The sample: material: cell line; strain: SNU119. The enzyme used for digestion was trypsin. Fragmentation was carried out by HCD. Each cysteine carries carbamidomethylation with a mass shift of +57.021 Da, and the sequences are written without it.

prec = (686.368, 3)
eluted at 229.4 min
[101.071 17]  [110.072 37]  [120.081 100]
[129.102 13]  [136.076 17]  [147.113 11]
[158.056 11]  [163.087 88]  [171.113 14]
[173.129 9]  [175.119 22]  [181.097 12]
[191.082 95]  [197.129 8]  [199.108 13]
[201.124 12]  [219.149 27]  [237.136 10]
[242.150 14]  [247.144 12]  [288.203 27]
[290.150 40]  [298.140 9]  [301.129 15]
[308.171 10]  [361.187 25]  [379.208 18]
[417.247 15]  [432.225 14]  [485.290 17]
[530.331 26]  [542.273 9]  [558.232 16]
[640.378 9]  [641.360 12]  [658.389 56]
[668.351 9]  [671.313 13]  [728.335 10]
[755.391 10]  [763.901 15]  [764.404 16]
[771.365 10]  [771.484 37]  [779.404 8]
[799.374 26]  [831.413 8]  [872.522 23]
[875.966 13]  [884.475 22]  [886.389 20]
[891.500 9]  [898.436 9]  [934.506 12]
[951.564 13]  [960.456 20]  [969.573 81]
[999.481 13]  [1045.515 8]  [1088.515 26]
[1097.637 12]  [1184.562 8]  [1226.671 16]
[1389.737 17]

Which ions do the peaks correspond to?
mz,ion
101.071,immonium Q
110.072,immonium H
120.081,immonium F
136.076,immonium Y
163.087,a1
171.113,internal-VA
175.119,y1
181.097,internal-PT-18
191.082,b1
199.108,internal-PT
237.136,internal-VH
242.150,internal-IQ
288.203,y2
290.150,b2
301.129,internal-HY
308.171,internal-AVH
361.187,b3
379.208,internal-AAVH
417.247,y3
432.225,b4
485.290,y8^2
530.331,y4
558.232,internal-HYEQ
640.378,y5-18
641.360,y5-17
658.389,y5
668.351,b6
763.901,y12^2
764.404,y12^2 M+1
831.413,b7
872.522,y7
875.966,y15-17^2
884.475,y15^2
951.564,y8-18
960.456,b8
969.573,y8
1088.515,b9
1097.637,y9
1226.671,y10
1389.737,y11

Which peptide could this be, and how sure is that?
[Carbamyl]-FVAAVHYEQPTIQIELR (99%)

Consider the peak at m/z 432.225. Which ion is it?
m/z 432.225 is assigned as b4, that is, the first 4 residues (FVAA), charge 1+.

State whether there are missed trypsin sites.
Count: 0.